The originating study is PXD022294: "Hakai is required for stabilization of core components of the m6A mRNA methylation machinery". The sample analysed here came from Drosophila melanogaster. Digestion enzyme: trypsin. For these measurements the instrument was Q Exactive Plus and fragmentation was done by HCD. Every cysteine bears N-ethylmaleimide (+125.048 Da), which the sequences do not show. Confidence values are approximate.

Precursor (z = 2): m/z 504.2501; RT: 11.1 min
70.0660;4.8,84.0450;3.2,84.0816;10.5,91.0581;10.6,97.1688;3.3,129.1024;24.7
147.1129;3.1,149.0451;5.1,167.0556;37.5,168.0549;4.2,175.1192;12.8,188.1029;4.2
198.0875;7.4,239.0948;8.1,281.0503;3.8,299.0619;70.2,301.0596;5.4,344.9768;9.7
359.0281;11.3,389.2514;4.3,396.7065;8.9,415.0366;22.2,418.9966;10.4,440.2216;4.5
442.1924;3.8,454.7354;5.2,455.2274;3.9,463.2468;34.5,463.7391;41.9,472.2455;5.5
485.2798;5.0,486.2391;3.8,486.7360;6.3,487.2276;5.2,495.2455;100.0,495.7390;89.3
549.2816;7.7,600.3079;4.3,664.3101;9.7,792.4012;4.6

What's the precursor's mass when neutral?
Neutral mass: 1006.486 Da; formula: (m/z − 1.00728) × 2.

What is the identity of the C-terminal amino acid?
That is arginine (R).

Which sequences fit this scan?
QSKDNM[+15.9949]LR
ID confidence: 99%

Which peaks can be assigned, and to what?
y1+ 175.1192
y4+ 549.2816
y5+ 664.3101
y6+ 792.4012
y6++ 396.7065
y7++ 440.2216
y4-CH4SO+ 485.2798
y5-CH4SO+ 600.3079
b2-H2O+ 198.0875
b4-NH3+ 442.1924
a2+ 188.1029
p-H2O++ 495.2455
p-NH3++ 495.7390
immonium Q-NH3 84.0450
immonium K-NH3 84.0816

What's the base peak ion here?
Assignment for m/z 495.2455: p-H2O++, i.e. the whole peptide after loss of water.

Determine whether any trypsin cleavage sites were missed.
1, namely after K3.

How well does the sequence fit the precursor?
Theoretical m/z 504.2506; mass error -0.9 ppm.